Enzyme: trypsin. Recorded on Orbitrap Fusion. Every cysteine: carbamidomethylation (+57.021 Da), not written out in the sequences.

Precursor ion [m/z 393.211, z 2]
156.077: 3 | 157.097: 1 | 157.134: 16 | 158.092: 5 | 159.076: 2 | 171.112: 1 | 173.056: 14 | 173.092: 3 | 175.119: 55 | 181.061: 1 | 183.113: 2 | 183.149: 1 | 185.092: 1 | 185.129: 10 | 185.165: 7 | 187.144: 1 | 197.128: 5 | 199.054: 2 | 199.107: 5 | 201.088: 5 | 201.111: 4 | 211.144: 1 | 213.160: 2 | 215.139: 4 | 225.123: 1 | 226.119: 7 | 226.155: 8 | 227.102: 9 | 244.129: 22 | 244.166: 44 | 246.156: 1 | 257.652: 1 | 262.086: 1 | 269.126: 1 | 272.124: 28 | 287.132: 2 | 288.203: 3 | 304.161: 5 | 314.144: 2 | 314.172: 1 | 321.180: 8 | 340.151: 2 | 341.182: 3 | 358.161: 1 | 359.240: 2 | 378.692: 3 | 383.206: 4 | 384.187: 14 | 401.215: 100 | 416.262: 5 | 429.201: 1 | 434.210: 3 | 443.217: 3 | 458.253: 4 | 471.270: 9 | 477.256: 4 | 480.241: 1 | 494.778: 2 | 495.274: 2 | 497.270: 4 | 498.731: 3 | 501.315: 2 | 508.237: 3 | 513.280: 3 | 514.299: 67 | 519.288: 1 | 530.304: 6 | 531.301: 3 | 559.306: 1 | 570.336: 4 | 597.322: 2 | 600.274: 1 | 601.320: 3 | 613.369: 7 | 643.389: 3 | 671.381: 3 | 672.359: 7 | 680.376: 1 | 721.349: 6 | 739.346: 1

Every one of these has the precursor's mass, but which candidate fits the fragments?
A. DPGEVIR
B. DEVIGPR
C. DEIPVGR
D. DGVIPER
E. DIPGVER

Candidate D: DGVIPER. Looking at matched b and y ions, we get 2 for A, 1 for B, 2 for C, 8 for D and 2 for E.

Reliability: 99%
Fragment annotation: 175.119: y1 +R; 304.161: y2 +E; 401.215: y3 +P; 514.299: y4 +I; 257.652: y4(2+); 613.369: y5 +V; 173.056: b2 +DG; 272.124: b3 +V; 158.092: y1-NH3; 287.132: y2-NH3; 383.206: y3-H2O; 384.187: y3-NH3; 497.270: y4-NH3; 244.129: a3; 157.097: int(GV); 183.149: int(IP-CO); 185.165: int(VI-CO); 199.107: int(PE-CO); 211.144: int(IP); 213.160: int(VI); 227.102: int(PE)